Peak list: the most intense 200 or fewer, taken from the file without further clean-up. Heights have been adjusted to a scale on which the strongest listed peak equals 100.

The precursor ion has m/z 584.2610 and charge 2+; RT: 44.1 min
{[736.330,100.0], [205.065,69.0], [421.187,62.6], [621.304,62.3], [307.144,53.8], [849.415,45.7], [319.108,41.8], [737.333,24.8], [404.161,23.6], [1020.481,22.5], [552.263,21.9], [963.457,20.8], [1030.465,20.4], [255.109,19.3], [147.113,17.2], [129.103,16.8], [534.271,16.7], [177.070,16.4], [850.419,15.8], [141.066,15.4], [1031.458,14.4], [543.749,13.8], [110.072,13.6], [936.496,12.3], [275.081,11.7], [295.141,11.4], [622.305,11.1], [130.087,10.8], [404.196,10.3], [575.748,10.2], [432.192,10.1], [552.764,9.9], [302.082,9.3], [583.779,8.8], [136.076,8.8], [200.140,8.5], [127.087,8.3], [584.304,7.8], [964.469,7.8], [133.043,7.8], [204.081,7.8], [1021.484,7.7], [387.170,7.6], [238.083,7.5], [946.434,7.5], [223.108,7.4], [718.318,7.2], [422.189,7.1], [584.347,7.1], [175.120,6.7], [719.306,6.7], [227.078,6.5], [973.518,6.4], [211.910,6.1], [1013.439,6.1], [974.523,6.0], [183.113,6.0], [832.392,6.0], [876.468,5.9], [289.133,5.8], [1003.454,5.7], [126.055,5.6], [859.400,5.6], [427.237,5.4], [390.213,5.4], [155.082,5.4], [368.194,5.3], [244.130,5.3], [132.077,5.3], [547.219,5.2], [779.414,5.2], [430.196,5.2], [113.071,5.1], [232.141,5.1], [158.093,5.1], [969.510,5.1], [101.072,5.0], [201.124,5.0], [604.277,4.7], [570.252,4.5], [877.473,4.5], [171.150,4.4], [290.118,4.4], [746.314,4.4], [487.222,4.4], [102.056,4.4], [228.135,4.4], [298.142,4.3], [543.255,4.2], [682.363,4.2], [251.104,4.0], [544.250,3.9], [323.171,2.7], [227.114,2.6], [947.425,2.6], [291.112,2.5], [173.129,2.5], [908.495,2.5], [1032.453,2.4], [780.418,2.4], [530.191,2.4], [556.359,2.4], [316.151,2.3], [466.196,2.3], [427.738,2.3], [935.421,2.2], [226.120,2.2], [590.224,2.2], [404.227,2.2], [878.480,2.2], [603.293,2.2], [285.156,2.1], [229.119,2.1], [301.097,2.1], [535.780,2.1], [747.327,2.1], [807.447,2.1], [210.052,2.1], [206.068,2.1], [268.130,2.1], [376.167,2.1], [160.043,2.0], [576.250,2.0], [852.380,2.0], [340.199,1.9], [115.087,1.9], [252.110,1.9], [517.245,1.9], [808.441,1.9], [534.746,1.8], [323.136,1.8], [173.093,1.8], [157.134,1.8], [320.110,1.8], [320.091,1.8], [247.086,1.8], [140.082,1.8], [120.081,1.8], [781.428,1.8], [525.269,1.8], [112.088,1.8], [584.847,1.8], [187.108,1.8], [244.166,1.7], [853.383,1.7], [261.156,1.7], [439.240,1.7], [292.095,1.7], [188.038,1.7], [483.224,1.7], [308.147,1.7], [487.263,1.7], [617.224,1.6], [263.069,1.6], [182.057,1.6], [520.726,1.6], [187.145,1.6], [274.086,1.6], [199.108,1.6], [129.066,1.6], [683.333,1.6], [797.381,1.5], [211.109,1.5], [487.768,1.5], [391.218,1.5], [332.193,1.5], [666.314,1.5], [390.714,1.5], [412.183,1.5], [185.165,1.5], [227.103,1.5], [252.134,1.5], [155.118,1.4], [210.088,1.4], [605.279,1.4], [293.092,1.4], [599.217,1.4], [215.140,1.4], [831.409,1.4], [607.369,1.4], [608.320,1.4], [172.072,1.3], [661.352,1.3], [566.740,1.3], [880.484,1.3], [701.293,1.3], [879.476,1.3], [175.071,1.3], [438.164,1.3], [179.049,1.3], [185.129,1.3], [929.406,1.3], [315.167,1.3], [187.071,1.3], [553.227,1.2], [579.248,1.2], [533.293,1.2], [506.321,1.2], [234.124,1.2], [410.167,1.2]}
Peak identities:
129.103 → y_1-H2O
130.087 → y_1-NH3
133.043 → imm C(cam)
141.066 → b_2-CH4SO
147.113 → y_1
172.072 → internal-GN
173.129 → internal-SI-CO
177.070 → a_2
183.113 → internal-SI-H2O
200.140 → internal-NI-CO
201.124 → internal-SI
205.065 → b_2
206.068 → b_2 M+1
228.135 → internal-NI
229.119 → internal-ID
247.086 → internal-NC(cam)-CO
255.109 → b_3-CH4SO
275.081 → internal-NC(cam)
285.156 → internal-GNI
289.133 → y_2-H2O
290.118 → y_2-NH3
291.112 → a_3
298.142 → internal-IDS-H2O
301.097 → b_3-H2O
302.082 → b_3-NH3
307.144 → y_2
308.147 → y_2 M+1
315.167 → internal-SIN
316.151 → internal-IDS
319.108 → b_3
320.110 → b_3 M+1
368.194 → b_4-CH4SO
404.161 → y_3-NH3
404.196 → a_4
421.187 → y_3
422.189 → y_3 M+1
430.196 → internal-NIDS
432.192 → b_4
483.224 → b_5-CH4SO
517.245 → y_4-NH3
530.191 → b_5-NH3
534.271 → y_4
547.219 → b_5
552.263 → p-CH4SO 2+
552.764 → p-CH4SO 2+ M+1
570.252 → b_6-CH4SO
575.748 → p-NH3 2+
576.250 → p-NH3 2+ M+1
603.293 → y_5-H2O
604.277 → y_5-NH3
605.279 → y_5-NH3 M+1
617.224 → b_6-NH3
621.304 → y_5
622.305 → y_5 M+1
683.333 → b_7-CH4SO
718.318 → y_6-H2O
719.306 → y_6-NH3
736.330 → y_6
737.333 → y_6 M+1
797.381 → b_8-CH4SO
831.409 → y_7-H2O
832.392 → y_7-NH3
849.415 → y_7
850.419 → y_7 M+1
946.434 → y_8-NH3
963.457 → y_8
1003.454 → y_9-NH3
1020.481 → y_9
1021.484 → y_9 M+1
Ranked matches:
1. M(ox)GNIDSINC(cam)K (prob. 0.99)
Formula: C45H78N14O18S2
Monoisotopic mass: 1166.5060 Da
Mass error: +1.2 ppm
Protein match: Serpin B5 (SERPINB5, P36952)
Protein positions: 206-215
Species: Homo sapiens
Observed mass: 1166.507 Da
Residues the ladder does not order: none

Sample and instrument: This sample is of Homo sapiens origin. Fragmented by HCD.